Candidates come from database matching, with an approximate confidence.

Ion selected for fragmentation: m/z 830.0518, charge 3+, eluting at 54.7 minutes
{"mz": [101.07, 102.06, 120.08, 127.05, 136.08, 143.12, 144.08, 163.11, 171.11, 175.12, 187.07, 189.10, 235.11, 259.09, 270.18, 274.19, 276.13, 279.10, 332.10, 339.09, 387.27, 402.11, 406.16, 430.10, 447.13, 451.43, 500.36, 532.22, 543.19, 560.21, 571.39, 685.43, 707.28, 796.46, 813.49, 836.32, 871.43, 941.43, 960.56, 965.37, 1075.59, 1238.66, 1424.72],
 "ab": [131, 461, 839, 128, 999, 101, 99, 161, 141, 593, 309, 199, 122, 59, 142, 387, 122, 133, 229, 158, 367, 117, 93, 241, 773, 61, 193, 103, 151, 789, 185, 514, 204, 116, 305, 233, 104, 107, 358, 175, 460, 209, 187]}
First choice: [+57.0215]-NC[+57.0215]DLFEEVGEYDFQNALIVR (85%)
Elemental formula: C109H162N28O37S; Protein match: Albumin (ALB, P35747); Residues: 414-433; Residues the ladder does not order: N1-C2, G9-E10
Peak identities: 101.07 imm Q; 102.06 imm E; 120.08 imm F; 136.08 imm Y; 144.08 a1; 175.12 y1; 187.07 internal GE; 259.09 internal EE; 274.19 y2; 276.13 internal FQ; 279.10 internal YD; 332.10 b2; 387.27 y3; 406.16 internal FEE; 430.10 b3-NH3; 447.13 b3; 500.36 y4; 532.22 a4; 543.19 b4-NH3; 560.21 b4; 571.39 y5; 685.43 y6; 707.28 b5; 796.46 y7-NH3; 813.49 y7; 836.32 b6; 960.56 y8; 965.37 b7; 1075.59 y9; 1238.66 y10; 1424.72 y12

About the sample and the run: Source organism: Equus caballus. Recorded for this sample: material: synovial fluid; extract: native (no depletion). Protein digestion was performed with trypsin. Mass spectrometer used: Q Exactive.